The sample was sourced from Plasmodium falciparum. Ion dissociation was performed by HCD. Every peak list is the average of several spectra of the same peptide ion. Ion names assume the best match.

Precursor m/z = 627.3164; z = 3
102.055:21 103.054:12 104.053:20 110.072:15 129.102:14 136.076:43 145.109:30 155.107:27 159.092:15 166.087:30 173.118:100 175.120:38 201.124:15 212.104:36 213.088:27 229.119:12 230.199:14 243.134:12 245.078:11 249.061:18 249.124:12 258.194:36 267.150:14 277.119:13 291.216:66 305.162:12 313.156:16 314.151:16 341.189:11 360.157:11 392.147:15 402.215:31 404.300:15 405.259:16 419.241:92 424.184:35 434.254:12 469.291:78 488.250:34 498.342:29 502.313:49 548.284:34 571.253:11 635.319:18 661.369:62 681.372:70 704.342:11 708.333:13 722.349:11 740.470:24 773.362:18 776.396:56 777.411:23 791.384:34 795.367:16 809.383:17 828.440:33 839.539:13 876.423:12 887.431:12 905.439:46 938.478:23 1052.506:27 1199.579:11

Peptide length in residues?
Length: 14 residues.

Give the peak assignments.
m/z 102.055: imm E
m/z 145.109: cleaved tag
m/z 175.120: y1
m/z 230.199: a1
m/z 258.194: b1
m/z 305.162: y2-NH3
m/z 360.157: internal-PDF
m/z 392.147: internal-FED
m/z 402.215: y3-NH3
m/z 419.241: y3
m/z 424.184: internal-FFE
m/z 469.291: b3
m/z 548.284: y4
m/z 571.253: internal-PNPDF
m/z 661.369: y5
m/z 681.372: b5
m/z 776.396: y6
m/z 777.411: y6 isotope
m/z 828.440: b6
m/z 887.431: y7-H2O
m/z 905.439: y7
m/z 1052.506: y8
m/z 1199.579: y9

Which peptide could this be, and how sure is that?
{"[+144.1021]-IPNPDFFEDLEPFR": "99%"}

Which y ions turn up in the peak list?
y1, y3, y4, y5, y6, y7, y8 and y9.

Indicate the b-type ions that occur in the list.
b1, b3, b5 and b6.